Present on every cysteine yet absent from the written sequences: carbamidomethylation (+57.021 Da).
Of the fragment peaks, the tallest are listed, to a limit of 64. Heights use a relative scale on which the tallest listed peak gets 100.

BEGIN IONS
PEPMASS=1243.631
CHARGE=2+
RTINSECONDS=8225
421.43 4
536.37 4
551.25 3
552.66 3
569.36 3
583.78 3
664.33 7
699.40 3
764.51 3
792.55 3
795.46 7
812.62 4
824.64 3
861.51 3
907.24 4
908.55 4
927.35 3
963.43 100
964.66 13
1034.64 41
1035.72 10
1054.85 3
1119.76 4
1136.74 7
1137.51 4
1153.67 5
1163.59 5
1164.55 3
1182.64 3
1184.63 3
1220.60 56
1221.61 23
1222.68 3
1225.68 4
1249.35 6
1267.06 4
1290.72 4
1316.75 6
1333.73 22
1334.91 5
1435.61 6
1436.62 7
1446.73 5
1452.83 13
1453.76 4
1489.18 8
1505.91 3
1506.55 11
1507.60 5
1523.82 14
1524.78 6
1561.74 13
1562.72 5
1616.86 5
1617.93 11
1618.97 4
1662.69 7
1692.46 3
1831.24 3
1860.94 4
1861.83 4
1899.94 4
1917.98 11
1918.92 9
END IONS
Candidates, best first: {"NVQLNGPTTDIIGEAPAMQDVFR": "99%"}
Chemical formula: C107H172N30O36S
Theoretical neutral mass: 2485.2271 Da
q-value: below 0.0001
From protein: DNA-binding transcriptional regulator NtrC (glnG, P0AFB9)
Residues: 130-152
Protein's organism: Escherichia coli
Measured neutral mass: 2485.247 Da
Stretches of unproven order: N1-N5, P7-T8, P16-A17, V21-R23
Fragment ions:
* 421.43 = y3+
* 536.37 = y4+
* 664.33 = y5+
* 795.46 = y6+
* 963.43 = y8+
* 1034.64 = y9+
* 1163.59 = y10+
* 1220.60 = y11+
* 1333.73 = y12+
* 1446.73 = y13+
* 1561.74 = y14+
* 1860.94 = y17+
* 1917.98 = y18+
* 569.36 = b5+
* 824.64 = b8+
* 1153.67 = b11+
* 1452.83 = b14+
* 1523.82 = b15+
* 1316.75 = y12-NH3+
* 1899.94 = y18-H2O+
* 551.25 = b5-H2O+
* 908.55 = b9-NH3+
* 1136.74 = b11-NH3+
* 1435.61 = b14-NH3+
* 1505.91 = b15-H2O+
* 1506.55 = b15-NH3+
* 1035.72 = y9+ 13C
* 1164.55 = y10+ 13C
* 1221.61 = y11+ 13C
* 1334.91 = y12+ 13C
* 1436.62 = b14-NH3+ 13C
* 1453.76 = b14+ 13C
* 1507.60 = b15-NH3+ 13C
* 1524.78 = b15+ 13C
* 1562.72 = y14+ 13C
* 1861.83 = y17+ 13C
* 1918.92 = y18+ 13C

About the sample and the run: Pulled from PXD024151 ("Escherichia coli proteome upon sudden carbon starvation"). Sample from Escherichia coli. Experimental condition: material: cells. Proteolytic enzyme: trypsin. The fragmentation method was CID, and the measurements were made on LTQ Orbitrap Elite. Fragment tolerance: 0.5 m/z.